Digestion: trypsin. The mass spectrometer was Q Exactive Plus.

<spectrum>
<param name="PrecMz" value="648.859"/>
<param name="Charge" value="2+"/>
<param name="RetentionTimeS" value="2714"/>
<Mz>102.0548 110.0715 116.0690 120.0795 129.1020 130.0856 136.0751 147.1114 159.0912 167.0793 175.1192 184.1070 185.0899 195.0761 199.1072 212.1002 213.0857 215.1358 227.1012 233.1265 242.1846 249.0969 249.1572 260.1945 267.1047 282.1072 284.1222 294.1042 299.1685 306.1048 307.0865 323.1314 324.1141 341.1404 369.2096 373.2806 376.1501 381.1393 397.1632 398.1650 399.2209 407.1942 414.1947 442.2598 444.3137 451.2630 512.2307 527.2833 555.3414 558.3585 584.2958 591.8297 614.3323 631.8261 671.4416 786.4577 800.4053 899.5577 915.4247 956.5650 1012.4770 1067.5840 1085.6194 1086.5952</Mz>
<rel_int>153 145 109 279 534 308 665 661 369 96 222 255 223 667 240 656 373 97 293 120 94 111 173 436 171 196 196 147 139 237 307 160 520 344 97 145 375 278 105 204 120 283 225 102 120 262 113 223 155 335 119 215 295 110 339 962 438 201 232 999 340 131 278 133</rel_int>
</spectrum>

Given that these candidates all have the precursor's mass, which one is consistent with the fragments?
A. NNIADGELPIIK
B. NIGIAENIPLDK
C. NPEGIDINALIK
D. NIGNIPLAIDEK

C, NPEGIDINALIK. Tally of matched b and y ions: 4 for A, 2 for B, 14 for C and 2 for D.

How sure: 99%
Labelled peaks: 956.57 y9 | 786.46 y7 | 195.08 b2-NH3 | 147.11 y1 | 212.10 b2 | 129.10 y1-H2O | 324.11 b3-NH3 | 260.19 y2 | 341.14 b3 | 671.44 y6 | 558.36 y5 | 130.09 y1-NH3 | 227.10 int. PE | 1085.62 y10 | 381.14 b4-NH3 | 184.11 a2 | 199.11 int. PE-CO | 414.19 int. DINA | 591.83 y11(2+) | 398.17 b4 | 899.56 y8 | 284.12 int. PEG | 323.13 b3-H2O | 102.05 imm(E) | 373.28 y3 | 299.17 int. INA | 1067.58 y10-H2O | 399.22 int. GIDI | 444.31 y4 | 512.23 int. PEGID
Probable second peptide in the scan: LKELAPYDPDWYYIR (3+, m/z 647.99): 175.12 y1 | 242.18 b2 | 451.26 y3 | 555.34 b5 | 800.41 y5 | 915.42 y6 | 1012.48 y7